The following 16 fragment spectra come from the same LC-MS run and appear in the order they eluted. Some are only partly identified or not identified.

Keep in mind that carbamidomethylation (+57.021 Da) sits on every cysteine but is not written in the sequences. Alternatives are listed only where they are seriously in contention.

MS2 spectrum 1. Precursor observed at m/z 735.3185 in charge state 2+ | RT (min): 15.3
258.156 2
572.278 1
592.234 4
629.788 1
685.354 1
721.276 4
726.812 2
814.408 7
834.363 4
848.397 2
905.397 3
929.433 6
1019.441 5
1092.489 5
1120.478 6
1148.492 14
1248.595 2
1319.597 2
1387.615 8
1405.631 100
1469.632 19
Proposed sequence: [Formyl]-ERYDEIANEM[Oxidation]R (50%); or anything else (50%)
Explained peaks: 592.234: b4 | 721.276: b5 | 834.363: b6 | 905.397: b7 | 1019.441: b8 | 1148.492: b9 | 258.156: y2-64 | 572.278: y5-64 | 814.408: y7-64 | 929.433: y8-64 | 1092.489: y9-64 | 1248.595: y10-64 | 1469.632: p

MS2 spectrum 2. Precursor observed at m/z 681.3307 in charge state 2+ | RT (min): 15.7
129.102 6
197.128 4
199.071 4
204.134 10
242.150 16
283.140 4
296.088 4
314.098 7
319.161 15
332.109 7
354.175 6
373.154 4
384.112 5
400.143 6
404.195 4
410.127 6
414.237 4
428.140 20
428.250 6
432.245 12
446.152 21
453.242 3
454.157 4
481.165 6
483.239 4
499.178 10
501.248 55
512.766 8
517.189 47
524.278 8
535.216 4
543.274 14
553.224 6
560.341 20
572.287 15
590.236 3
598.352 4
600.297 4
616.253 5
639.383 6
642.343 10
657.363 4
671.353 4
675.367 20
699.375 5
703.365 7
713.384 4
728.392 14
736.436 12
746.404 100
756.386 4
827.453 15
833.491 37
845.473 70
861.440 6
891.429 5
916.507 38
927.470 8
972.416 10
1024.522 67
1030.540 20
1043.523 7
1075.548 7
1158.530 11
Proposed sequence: [Formyl]-TSDNAVADKIDGK (90%)
Elemental formula: C55H92N16O24
Explained peaks: 204.134: y2 | 319.161: y3 | 432.245: y4 | 560.341: y5 | 675.367: y6 | 746.404: y7 | 845.473: y8 | 916.507: y9 | 332.109: b3 | 446.152: b4 | 517.189: b5 | 616.253: b6 | 1158.530: b11 | 129.102: y1-18 | 414.237: y4-18 | 657.363: y6-18 | 728.392: y7-18 | 199.071: b2-18 | 314.098: b3-18 | 428.140: b4-18 | 499.178: b5-18 | 242.150: internal-AVA | 428.250: internal-ADKI

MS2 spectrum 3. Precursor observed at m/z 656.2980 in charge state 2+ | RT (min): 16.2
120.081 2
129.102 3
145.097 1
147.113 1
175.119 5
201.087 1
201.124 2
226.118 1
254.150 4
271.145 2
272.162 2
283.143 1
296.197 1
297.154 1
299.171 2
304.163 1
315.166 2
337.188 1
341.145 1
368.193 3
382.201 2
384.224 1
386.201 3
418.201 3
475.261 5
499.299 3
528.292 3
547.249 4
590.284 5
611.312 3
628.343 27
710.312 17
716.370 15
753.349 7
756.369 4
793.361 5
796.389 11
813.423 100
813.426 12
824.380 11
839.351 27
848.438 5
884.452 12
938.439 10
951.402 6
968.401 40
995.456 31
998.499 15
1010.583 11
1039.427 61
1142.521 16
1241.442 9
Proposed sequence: ASLAEEYENER via the M+1 peak (99%)
Elemental formula: C54H83N15O23; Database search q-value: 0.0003
Explained peaks: 175.119: y1 | 304.163: y2 | 418.201: y3 | 547.249: y4 | 710.312: y5 | 839.351: y6 | 968.401: y7 | 1039.427: y8 | 272.162: b3 | 254.150: b3-18

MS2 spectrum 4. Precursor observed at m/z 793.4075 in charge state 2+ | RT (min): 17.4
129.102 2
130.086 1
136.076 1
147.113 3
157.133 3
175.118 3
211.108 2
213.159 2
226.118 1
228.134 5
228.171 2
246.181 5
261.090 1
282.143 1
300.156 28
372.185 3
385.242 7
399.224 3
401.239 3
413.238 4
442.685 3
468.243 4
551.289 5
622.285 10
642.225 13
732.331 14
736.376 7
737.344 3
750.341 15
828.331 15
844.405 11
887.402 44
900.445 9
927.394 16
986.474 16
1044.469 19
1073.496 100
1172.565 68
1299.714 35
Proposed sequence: LADIVSVHQCTDVK via the M+1 peak (99%)
Elemental formula: C67H113N19O23S; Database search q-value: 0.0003
Explained peaks: 147.113: y1 | 246.181: y2 | 622.285: y5 | 750.341: y6 | 887.402: y7 | 986.474: y8 | 1073.496: y9 | 1172.565: y10 | 736.376: y13^2+ | 300.156: b3 | 413.238: b4 | 129.102: y1-18 | 130.086: y1-17 | 228.171: y2-18 | 732.331: y6-18 | 282.143: b3-18 | 157.133: a2 | 385.242: a4 | 213.159: internal-IV | 399.224: internal-ADIV

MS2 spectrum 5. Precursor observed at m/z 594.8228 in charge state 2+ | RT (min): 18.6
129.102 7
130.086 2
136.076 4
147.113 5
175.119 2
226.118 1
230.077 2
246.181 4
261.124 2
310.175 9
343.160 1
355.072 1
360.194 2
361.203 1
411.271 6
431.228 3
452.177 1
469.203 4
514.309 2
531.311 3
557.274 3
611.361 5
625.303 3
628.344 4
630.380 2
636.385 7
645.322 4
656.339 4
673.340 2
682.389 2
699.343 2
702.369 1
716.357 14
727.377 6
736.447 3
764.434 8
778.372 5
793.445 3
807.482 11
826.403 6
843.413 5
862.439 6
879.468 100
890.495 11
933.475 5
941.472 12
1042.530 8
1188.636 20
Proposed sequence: [Formyl]-IIRPQQDYK (80%); or anything else (20%)
Explained peaks: 147.113: y1 | 310.175: y2 | 778.372: y6 | 411.271: b3 | 636.385: b5 | 764.434: b6 | 879.468: b7 | 1042.530: b8 | 129.102: y1-18 | 130.086: y1-17 | 862.439: b7-17 | 431.228: b7-18^2+ | 736.447: a6 | 1188.636: p | 226.118: internal-PQ | 469.203: internal-PQQD | 136.076: imm Y

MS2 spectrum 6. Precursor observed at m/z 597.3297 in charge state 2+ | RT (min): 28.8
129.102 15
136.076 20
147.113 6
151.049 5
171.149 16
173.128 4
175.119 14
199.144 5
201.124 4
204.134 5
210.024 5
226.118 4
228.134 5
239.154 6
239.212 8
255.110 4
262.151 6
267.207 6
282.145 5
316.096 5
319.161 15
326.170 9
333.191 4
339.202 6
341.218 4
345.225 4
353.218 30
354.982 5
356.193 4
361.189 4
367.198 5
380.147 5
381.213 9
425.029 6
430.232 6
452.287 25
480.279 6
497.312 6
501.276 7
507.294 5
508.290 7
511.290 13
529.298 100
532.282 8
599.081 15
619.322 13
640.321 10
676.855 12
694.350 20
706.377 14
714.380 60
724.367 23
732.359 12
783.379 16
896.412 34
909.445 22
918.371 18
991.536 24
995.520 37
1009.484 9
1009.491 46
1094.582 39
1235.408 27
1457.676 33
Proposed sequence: VVD[Dehydrated]ALGQPIDGK (90%)
Elemental formula: C53H88N14O17; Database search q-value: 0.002
Explained peaks: 147.113: y1 | 204.134: y2 | 319.161: y3 | 529.298: y5 | 714.380: y7 | 995.520: y10 | 1094.582: y11 | 199.144: b2 | 367.198: b4 | 480.279: b5 | 129.102: y1-18 | 511.290: y5-18 | 171.149: a2 | 339.202: a4 | 452.287: a5 | 282.145: internal-D[Dehydrated]AL | 326.170: internal-PID | 381.213: internal-VD[Dehydrated]AL

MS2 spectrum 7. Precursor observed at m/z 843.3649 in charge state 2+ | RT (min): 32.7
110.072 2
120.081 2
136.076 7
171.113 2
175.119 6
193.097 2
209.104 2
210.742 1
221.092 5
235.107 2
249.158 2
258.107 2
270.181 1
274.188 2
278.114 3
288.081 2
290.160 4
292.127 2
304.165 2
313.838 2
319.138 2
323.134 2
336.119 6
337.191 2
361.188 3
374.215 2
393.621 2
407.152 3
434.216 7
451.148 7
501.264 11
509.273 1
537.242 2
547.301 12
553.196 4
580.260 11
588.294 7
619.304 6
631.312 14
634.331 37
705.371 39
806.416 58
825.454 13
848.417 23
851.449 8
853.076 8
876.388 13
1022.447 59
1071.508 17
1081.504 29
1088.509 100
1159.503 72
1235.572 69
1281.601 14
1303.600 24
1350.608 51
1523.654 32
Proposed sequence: YGDDFD[Dehydrated]GQTASLCVR (85%); or anything else (15%)
Elemental formula: C71H104N20O26S; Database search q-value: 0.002
Explained peaks: 175.119: y1 | 274.188: y2 | 434.216: y3 | 547.301: y4 | 634.331: y5 | 705.371: y6 | 806.416: y7 | 1088.509: y10 | 1235.572: y11 | 1350.608: y12 | 221.092: b2 | 336.119: b3 | 451.148: b4 | 193.097: a2 | 288.081: internal-GDD | 120.081: imm F | 136.076: imm Y

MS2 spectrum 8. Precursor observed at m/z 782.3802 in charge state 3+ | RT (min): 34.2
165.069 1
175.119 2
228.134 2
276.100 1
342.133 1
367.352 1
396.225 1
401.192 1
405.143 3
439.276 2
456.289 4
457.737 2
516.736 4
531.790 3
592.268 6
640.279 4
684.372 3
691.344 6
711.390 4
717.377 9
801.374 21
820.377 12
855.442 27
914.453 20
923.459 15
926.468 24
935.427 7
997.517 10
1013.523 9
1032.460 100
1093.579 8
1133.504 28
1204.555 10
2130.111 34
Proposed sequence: NN[Deamidated]KGSVEAIVQATPDEVSSENR (45%); or N[Deamidated]NKGSVEAIVQATPDEVSSENR (40%); or anything else (15%)
Explained peaks, taking the likeliest candidate: 175.119: y1 | 592.268: y5 | 691.344: y6 | 820.377: y7 | 1032.460: y9 | 516.736: y9^2+ | 1133.504: y10 | 1204.555: y11 | 801.374: b8 | 401.192: b8^2+ | 914.453: b9 | 457.737: b9^2+ | 1013.523: b10 | 228.134: internal-VQ

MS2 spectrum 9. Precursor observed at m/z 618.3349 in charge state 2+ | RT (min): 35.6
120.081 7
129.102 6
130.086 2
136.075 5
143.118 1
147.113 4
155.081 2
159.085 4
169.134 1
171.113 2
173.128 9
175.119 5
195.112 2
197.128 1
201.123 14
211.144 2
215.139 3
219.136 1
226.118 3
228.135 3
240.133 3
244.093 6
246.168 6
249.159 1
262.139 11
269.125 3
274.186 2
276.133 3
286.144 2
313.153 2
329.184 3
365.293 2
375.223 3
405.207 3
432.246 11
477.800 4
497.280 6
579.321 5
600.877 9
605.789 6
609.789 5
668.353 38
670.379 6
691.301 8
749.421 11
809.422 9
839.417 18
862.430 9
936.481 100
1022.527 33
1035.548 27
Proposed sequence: TVVPGNPLD[Dehydrated]DVK (20%); or TVVPGNPLDD[Dehydrated]VK (20%); or anything else (60%)
Explained peaks, taking the likeliest candidate: 147.113: y1 | 668.353: y6 | 839.417: y8 | 936.481: y9 | 1035.548: y10 | 201.123: b2 | 129.102: y1-18 | 130.086: y1-17 | 173.128: a2 | 155.081: internal-PG | 169.134: internal-VP-28 | 197.128: internal-VP | 211.144: internal-PL | 269.125: internal-PGN

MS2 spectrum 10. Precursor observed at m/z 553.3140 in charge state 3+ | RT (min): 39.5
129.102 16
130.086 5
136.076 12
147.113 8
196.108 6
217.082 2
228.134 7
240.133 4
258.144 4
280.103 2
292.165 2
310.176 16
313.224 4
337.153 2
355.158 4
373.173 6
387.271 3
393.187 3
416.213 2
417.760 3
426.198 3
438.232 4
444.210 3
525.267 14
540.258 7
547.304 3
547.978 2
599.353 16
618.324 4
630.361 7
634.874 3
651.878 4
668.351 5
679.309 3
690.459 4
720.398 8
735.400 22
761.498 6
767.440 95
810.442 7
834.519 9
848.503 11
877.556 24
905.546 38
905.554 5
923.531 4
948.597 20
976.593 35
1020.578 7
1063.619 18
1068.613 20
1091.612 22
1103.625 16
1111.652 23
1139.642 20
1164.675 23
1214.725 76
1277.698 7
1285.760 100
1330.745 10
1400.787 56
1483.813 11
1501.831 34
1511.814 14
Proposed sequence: [Formyl]-KTDAPLRLPISGAYK (70%); or K[Formyl]TDAPLRLPISGAYK (15%); or anything else (15%)
Explained peaks, taking the likeliest candidate: 147.113: y1 | 310.176: y2 | 438.232: y4 | 525.267: y5 | 735.400: y7 | 1214.725: y11 | 1285.760: y12 | 1400.787: y13 | 1501.831: y14 | 258.144: b2 | 373.173: b3 | 444.210: b4 | 810.442: b7 | 923.531: b8 | 1020.578: b9 | 1277.698: b12 | 1511.814: b14 | 130.086: y1-17 | 292.165: y2-18 | 599.353: y11-17^2+ | 634.874: y12-17^2+ | 1483.813: y14-18 | 240.133: b2-18 | 355.158: b3-18 | 426.198: b4-18 | 630.361: b12-18^2+ | 1330.745: b13-18 | 129.102: a1 | 416.213: a4 | 547.304: p-18^3+ | 217.082: internal-TD | 136.076: imm Y

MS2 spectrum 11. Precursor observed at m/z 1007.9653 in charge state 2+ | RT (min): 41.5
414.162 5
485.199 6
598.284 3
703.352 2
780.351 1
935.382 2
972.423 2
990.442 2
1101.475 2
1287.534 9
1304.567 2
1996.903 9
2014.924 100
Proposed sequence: [Formyl]-GEQAALIWEGNDENERR (40%); or anything else (60%)
Explained peaks: 703.352: y5 | 1304.567: y10 | 414.162: b4 | 485.199: b5 | 598.284: b6 | 972.423: y8-17 | 1287.534: y10-17 | 2014.924: p

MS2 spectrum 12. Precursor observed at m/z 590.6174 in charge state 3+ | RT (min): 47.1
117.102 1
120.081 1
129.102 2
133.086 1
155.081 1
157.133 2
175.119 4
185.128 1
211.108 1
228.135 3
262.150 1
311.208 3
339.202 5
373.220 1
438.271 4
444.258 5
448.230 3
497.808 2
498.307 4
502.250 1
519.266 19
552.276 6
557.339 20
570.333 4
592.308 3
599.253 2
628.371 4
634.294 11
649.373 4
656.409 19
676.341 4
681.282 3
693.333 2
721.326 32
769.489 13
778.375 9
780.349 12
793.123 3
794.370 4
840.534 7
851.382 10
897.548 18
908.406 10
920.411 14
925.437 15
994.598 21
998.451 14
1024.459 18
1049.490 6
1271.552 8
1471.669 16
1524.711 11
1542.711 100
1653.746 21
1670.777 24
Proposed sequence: VQASLAEGASLSDAWSR plus a sodium ion in place of a proton (+21.982 Da), site not determined (90%)
Explained peaks: 175.119: y1 | 262.150: y2 | 448.230: y3 | 519.266: y4 | 634.294: y5 | 721.326: y6 | 1049.490: y10 | 1271.552: y12 | 1471.669: y14 | 1542.711: y15 | 1670.777: y16 | 228.135: b2 | 778.375: b8 | 1524.711: y15-18 | 1653.746: y16-17 | 211.108: b2-17 | 157.133: internal-LA-28 | 185.128: internal-LA

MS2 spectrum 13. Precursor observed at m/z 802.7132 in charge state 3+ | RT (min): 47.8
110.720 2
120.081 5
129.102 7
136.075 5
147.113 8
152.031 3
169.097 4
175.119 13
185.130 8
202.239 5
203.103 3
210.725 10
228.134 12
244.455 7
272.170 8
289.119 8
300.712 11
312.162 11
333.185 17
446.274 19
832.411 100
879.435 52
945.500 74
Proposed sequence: VQLAEAEAGTDCSQLEQELGTR via the M+1 peak (90%)
Elemental formula: C97H161N29O40S; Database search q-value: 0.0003
Explained peaks: 175.119: y1 | 333.185: y3 | 446.274: y4 | 832.411: y7 | 945.500: y8 | 228.134: b2 | 185.130: internal-LA

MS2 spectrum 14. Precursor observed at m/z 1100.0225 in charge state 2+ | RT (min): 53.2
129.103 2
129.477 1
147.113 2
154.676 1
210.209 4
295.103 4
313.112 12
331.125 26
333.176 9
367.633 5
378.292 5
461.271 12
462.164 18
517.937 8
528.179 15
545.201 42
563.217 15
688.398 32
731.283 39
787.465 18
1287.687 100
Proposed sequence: [Formyl]-STNMTWYSGQEVVNLKGEK (90%)
Elemental formula: C95H147N25O33S; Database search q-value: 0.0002
Explained peaks: 147.113: y1 | 333.176: y3 | 461.271: y4 | 688.398: y6 | 787.465: y7 | 1287.687: y12 | 331.125: b3 | 462.164: b4 | 563.217: b5 | 129.103: y1-18 | 313.112: b3-18 | 545.201: b5-18 | 731.283: b6-18

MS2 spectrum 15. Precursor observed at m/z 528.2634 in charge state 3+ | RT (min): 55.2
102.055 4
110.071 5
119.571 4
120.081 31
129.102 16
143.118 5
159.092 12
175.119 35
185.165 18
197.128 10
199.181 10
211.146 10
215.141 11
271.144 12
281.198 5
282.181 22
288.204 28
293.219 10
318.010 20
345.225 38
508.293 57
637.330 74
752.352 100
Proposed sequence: TGDQLTTLDEYIGR via the M+1 peak (90%)
Elemental formula: C67H108N18O26; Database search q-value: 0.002
Explained peaks: 175.119: y1 | 345.225: y3 | 508.293: y4 | 637.330: y5 | 752.352: y6 | 197.128: internal-LT-18 | 215.141: internal-LT | 102.055: imm E

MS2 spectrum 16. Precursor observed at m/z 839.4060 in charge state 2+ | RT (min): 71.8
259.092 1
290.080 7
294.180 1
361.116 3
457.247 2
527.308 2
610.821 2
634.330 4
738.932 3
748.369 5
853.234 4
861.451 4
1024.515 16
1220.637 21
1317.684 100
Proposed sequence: [Formyl]-M[Oxidation]NAPPVYLNPFTNR (85%); or anything else (15%)
Elemental formula: C75H112N20O22S; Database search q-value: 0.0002
Explained peaks: 634.330: y5 | 748.369: y6 | 861.451: y7 | 1024.515: y8 | 1220.637: y10 | 610.821: y10^2+ | 1317.684: y11 | 290.080: b2 | 361.116: b3 | 294.180: internal-PPV

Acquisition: The sample is from Chlamydomonas reinhardtii. Sample conditions: material: cells, membrane-enriched pellet; treatment: control (UV-B blocked); time: 16 h; medium: High Salt Medium. Proteolysis was carried out with trypsin. Recorded on Q Exactive HF.